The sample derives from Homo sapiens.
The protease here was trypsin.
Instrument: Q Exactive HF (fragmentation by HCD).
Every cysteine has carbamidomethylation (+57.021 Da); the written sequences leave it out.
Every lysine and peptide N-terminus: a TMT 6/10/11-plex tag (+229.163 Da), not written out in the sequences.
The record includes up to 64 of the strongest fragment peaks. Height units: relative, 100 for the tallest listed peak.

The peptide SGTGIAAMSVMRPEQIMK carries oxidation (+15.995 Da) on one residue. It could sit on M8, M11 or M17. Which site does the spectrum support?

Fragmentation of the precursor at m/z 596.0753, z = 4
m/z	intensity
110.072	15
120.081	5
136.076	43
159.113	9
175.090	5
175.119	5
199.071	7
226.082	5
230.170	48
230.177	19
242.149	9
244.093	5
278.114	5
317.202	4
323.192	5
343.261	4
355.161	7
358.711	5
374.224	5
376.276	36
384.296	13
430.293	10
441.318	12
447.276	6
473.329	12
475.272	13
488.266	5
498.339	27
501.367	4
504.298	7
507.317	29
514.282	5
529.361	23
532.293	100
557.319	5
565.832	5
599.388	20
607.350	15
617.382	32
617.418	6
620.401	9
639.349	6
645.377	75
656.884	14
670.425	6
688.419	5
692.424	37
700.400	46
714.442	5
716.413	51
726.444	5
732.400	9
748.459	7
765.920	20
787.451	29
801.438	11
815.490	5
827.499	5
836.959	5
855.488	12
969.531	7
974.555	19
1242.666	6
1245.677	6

The location is M11: SGTGIAAMSVM(ox)RPEQIMK. Ion(s) y8(2+) at 639.349 and y10(2+) at 732.400: match for M11, no match for M8. What is seen for y2 at 507.317, y3 at 620.401 and y6 at 974.555 fits M11 and does not fit M17.

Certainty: 98%
Fragment matches:
intact tag: 230.17
QI internal: 242.15
b1: 317.20
PEQ internal: 355.16
b2: 374.22
y1: 376.28
a3: 447.28
b3: 475.27
a4: 504.30
y2: 507.32
b4-H2O: 514.28
b4: 532.29
y7-NH3(2+): 557.32
y7(2+): 565.83
y8-CH4SO(2+): 607.35
a5: 617.38
y3: 620.40
y8(2+): 639.35
b5: 645.38
a6: 688.42
y10-CH4SO(2+): 700.40
b6: 716.41
y10(2+): 732.40
y4: 748.46
b7: 787.45
y6: 974.56